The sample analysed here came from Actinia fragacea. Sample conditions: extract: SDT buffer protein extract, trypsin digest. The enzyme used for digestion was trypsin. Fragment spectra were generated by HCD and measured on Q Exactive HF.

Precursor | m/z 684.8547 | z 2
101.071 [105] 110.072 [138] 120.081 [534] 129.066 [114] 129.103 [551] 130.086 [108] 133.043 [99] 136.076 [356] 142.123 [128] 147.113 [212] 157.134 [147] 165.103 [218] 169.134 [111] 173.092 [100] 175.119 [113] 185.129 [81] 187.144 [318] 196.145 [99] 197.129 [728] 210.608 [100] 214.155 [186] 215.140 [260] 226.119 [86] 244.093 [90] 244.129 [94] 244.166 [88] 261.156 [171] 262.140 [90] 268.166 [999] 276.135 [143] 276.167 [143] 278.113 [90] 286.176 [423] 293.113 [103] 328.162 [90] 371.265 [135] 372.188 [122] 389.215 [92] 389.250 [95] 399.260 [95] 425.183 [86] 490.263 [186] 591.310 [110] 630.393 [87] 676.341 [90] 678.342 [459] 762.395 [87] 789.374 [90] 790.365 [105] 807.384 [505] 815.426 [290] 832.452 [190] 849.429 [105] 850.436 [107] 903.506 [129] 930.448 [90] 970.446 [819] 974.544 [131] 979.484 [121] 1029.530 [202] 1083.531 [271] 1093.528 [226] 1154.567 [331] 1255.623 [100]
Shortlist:
* LTALYESTTQNK - 0.99
Calculated monoisotopic mass: 1367.6933 Da; Explained intensity: 64%; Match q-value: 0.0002; Protein: Major antigen-like (LOC116302482, A0A6P8ILJ0); Location: 801-812; Precursor neutral mass: 1367.695 Da; Order not shown by the fragments: none
Assignments: [(101.071, "immonium Q"), (129.103, "y1-H2O+"), (130.086, "y1-NH3+"), (136.076, "immonium Y"), (147.113, "y1+"), (157.134, "internal-AL-CO"), (173.092, "internal-TA"), (185.129, "internal-AL"), (187.144, "a2+"), (197.129, "b2-H2O+"), (215.140, "b2+"), (244.129, "y2-NH3+"), (261.156, "y2+"), (268.166, "b3-H2O+"), (286.176, "b3+"), (293.113, "internal-YE"), (371.265, "a4+"), (372.188, "y3-NH3+"), (389.215, "y3+"), (399.260, "b4+"), (490.263, "y4+"), (591.310, "y5+"), (676.341, "precursor-NH3++"), (678.342, "y6+"), (789.374, "y7-H2O+"), (790.365, "y7-NH3+"), (807.384, "y7+"), (970.446, "y8+"), (1083.531, "y9+"), (1154.567, "y10+"), (1255.623, "y11+")]